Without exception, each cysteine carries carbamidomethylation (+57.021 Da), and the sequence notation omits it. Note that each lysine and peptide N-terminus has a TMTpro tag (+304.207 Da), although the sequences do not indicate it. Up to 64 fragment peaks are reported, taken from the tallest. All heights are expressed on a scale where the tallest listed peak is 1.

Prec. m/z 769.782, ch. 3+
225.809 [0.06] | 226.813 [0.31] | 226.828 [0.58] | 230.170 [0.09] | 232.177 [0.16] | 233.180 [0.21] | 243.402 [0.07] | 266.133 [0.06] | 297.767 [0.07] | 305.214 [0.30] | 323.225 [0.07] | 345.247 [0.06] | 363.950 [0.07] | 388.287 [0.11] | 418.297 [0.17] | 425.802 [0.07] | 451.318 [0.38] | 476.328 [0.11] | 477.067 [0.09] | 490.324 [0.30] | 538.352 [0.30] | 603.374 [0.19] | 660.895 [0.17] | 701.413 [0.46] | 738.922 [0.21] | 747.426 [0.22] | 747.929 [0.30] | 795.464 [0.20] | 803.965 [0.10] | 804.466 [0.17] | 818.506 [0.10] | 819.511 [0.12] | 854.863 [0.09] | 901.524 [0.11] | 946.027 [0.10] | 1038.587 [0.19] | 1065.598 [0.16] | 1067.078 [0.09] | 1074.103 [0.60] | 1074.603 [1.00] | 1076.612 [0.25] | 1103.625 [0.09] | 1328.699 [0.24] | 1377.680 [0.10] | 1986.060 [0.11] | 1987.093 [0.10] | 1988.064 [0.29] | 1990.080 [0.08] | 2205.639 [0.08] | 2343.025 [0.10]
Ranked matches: {"LKEPENSSIYSK": "confident, 99%"}
Modifications: only the fixed ones; Matched intensity: 34%; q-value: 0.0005; Measured neutral mass: 2306.324 Da
Annotation: 451.318 is y1+, 538.352 is y2+, 701.413 is y3+, 901.524 is y5+, 1328.699 is y9+, 418.297 is b1+, 425.802 is b2++, 490.324 is b3++, 603.374 is b5++, 747.426 is b8++, 803.965 is b9++, 305.214 is intact tag, 747.929 is b8++ 13C, 804.466 is b9++ 13C

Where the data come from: Proteins were proteolysed with trypsin. Instrument of acquisition: Orbitrap Fusion Lumos.